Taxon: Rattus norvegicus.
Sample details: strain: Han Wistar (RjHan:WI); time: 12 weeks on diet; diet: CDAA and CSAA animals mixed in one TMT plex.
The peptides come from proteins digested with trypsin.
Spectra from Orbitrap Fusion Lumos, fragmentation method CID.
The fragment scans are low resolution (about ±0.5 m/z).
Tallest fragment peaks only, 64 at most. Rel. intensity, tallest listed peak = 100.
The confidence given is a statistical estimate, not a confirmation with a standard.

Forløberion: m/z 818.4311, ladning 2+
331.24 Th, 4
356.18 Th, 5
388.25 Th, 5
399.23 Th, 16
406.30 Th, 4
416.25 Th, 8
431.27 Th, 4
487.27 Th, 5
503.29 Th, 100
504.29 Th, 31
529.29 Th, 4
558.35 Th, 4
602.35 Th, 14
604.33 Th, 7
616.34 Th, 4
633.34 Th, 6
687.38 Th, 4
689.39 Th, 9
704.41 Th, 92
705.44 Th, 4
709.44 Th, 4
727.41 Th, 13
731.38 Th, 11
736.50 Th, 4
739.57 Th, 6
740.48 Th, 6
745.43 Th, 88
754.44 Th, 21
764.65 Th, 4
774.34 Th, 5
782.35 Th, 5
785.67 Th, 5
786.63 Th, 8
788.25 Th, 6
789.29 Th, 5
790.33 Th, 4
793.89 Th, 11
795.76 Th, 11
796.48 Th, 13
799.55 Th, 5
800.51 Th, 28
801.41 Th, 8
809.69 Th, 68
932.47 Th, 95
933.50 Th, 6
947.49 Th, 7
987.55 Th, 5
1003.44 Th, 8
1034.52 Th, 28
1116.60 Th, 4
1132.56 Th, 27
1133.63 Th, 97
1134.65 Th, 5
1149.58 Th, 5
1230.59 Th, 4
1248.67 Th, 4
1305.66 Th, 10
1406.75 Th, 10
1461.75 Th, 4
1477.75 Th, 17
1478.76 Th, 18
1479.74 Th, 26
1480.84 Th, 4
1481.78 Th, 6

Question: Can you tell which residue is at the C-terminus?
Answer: Q (glutamine).

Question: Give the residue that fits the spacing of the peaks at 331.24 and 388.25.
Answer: The gap amounts to 57.01; the matching residue is glycine (G) at residue mass 57.02.

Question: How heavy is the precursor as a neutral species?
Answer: Result 1634.848 Da; calc: (m/z − 1.00728) × 2.

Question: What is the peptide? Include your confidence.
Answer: [+229.1629]-TGDVSQDAEK[+229.1629]Q (firm, 99%)

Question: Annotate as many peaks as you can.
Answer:
m/z 331.24: b1
m/z 388.25: b2
m/z 487.27: y2-NH3
m/z 503.29: b3
m/z 602.35: b4
m/z 616.34: y3-NH3
m/z 633.34: y3
m/z 687.38: y4-NH3
m/z 689.39: b5
m/z 704.41: y4
m/z 705.44: y4 13C
m/z 745.43: b10²⁺
m/z 799.55: b6-H2O
m/z 800.51: b6-NH3
m/z 809.69: parent-H2O²⁺
m/z 932.47: b7
m/z 933.50: b7 13C
m/z 947.49: y6
m/z 1003.44: b8
m/z 1034.52: y7
m/z 1116.60: y8-NH3
m/z 1132.56: b9
m/z 1133.63: y8
m/z 1134.65: y8 13C
m/z 1230.59: y9-H2O
m/z 1248.67: y9
m/z 1305.66: y10
m/z 1461.75: a10

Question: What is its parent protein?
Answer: Afamin (Afm, P36953), residues 597 to 607.